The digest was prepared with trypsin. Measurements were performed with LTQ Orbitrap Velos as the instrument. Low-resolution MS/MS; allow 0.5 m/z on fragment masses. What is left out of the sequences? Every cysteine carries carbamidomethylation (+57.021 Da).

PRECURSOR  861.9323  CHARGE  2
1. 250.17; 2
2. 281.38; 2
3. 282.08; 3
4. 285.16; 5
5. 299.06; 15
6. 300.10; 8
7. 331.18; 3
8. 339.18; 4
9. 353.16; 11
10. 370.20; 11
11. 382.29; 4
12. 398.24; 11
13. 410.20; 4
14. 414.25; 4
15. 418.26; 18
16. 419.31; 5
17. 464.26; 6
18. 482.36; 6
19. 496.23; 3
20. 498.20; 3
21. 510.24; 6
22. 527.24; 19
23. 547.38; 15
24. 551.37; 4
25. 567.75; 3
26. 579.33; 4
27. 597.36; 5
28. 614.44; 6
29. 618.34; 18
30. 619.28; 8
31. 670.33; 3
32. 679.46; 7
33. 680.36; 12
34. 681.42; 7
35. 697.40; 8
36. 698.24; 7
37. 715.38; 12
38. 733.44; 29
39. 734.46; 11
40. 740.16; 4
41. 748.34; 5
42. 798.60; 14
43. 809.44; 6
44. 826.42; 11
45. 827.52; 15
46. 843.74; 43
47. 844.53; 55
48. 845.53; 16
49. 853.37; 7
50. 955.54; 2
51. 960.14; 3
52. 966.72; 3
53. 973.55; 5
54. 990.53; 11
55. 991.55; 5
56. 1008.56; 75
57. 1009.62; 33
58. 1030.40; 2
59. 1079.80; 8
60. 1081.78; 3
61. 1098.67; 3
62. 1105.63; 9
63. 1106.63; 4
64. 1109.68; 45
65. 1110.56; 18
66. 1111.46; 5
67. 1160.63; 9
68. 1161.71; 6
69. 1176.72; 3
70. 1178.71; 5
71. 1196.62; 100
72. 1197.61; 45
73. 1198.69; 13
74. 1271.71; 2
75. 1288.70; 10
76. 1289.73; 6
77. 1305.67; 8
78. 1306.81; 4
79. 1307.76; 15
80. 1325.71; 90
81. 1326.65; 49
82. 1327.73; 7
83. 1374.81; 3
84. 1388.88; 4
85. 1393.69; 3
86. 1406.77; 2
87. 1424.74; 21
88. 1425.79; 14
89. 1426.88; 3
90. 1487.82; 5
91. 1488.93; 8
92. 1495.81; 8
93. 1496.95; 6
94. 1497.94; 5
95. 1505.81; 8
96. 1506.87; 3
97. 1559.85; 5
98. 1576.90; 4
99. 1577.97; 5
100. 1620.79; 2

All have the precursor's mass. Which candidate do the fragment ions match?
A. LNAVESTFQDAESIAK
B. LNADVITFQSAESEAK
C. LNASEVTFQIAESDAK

Choice A, LNAVESTFQDAESIAK.

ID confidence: 99%
Peak assignments: 1196.62: y11, 1325.71: y12, 1008.56: y9, 844.53: b8-18 or y8-17, 1326.65: y12+i, 1197.61: y11+i, 1109.68: y10, 1009.62: y9+i, 733.44: y7, 1424.74: y13, 527.24: b5, 618.34: y6, 418.26: y4, 1110.56: y10+i, 547.38: y5, 1425.79: y13+i, 715.38: b7, 734.46: y7+i, 990.53: b9, 398.24: b4, 370.20: a4, 1288.70: b12-17, 1105.63: b10, 1305.67: b12, 619.28: y6+i, 1505.81: b14, 697.40: b7-18, 1495.81: y14, 1496.95: y14+i, 510.24: b5-17, 614.44: b6, 1289.73: b12-17+i, 1178.71: y11-18, 1487.82: b14-18, 597.36: b6-17, 419.31: y4+i, 973.55: b9-17, 1559.85: b15-17, 1306.81: b12+i, 1106.63: b10+i, 1576.90: b15, 1176.72: b11, 1374.81: b13-18, 1506.87: b14+i, 331.18: y3, 1406.77: y13-18